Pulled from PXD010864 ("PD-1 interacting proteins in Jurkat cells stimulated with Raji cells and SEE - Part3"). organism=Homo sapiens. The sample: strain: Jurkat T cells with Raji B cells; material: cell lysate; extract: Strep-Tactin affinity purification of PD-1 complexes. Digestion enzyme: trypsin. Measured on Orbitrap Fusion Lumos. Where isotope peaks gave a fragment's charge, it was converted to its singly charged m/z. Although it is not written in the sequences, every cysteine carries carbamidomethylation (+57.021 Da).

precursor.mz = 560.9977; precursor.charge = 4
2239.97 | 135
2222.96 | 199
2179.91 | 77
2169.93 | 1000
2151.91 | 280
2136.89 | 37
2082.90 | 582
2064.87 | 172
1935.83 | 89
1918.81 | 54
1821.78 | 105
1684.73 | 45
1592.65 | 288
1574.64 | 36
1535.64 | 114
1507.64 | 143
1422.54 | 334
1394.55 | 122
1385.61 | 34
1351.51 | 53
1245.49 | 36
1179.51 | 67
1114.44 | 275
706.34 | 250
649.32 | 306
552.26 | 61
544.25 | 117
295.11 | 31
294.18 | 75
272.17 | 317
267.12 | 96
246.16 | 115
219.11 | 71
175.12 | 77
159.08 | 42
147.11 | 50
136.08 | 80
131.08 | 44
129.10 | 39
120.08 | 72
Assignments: {"y1 +K": 147.11, "y2 +F": 294.18, "y4 +EE": 552.26, "y5 +P": 649.32, "y6 +G": 706.34, "y15": 1684.73, "y16 +H": 1821.78, "y17 +N": 1935.83, "y18 +F": 2082.90, "y19 +S": 2169.93, "b2 +AS": 159.08, "b12": 1351.51, "b13 +A": 1422.54, "b14 +L": 1535.64, "b15 +G": 1592.65, "y1-H2O": 129.10, "y17-NH3": 1918.81, "y18-H2O": 2064.87, "y19-H2O": 2151.91, "b15-H2O": 1574.64, "a2": 131.08, "a13": 1394.55, "a14": 1507.64, "imm(F)": 120.08}
Top hit: ASFNHFDKDHGGALGPEEFK + a calcium ion in place of two protons (+37.947 Da) (site open), high, 90%
Taxon: Homo sapiens | Measured neutral mass: 2239.962 Da